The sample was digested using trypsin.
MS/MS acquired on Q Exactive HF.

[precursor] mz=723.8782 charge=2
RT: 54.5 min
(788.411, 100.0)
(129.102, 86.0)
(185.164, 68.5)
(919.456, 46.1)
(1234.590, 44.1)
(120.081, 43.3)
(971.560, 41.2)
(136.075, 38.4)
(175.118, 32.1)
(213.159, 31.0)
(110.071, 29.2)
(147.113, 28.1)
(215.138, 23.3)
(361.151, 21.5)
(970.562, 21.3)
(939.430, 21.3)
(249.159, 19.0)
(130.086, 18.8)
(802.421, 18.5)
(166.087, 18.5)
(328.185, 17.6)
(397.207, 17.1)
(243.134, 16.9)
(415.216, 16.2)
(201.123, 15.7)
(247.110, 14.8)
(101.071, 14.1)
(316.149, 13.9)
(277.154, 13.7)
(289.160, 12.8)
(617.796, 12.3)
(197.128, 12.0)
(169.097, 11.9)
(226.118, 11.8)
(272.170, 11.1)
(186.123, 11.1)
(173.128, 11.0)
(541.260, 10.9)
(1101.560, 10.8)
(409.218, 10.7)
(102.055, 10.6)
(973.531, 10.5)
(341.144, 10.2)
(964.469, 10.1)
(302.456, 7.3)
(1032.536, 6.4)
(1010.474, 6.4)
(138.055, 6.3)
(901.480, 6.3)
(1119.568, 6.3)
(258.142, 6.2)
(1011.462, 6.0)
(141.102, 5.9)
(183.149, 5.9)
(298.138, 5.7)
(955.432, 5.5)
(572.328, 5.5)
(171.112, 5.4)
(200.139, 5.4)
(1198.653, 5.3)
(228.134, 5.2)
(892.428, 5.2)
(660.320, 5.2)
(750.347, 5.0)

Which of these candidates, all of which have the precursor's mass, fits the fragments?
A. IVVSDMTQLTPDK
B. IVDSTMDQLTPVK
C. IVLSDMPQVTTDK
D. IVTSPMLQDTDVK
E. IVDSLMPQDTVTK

E, that is, IVDSLMPQDTVTK.

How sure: almost certain
Explained peaks:
101.07,immonium Q
129.10,y1-H2O
130.09,y1-NH3
147.11,y1
185.16,a2
213.16,b2
298.14,DSL-H2O internal
316.15,DSL internal
328.19,b3
341.14,PQD internal
397.21,b4-H2O
415.22,b4
541.26,PQDTV internal
617.80,y11²⁺
788.41,y7
919.46,y8
1032.54,y9
1101.56,y10-H2O
1119.57,y10
1234.59,y11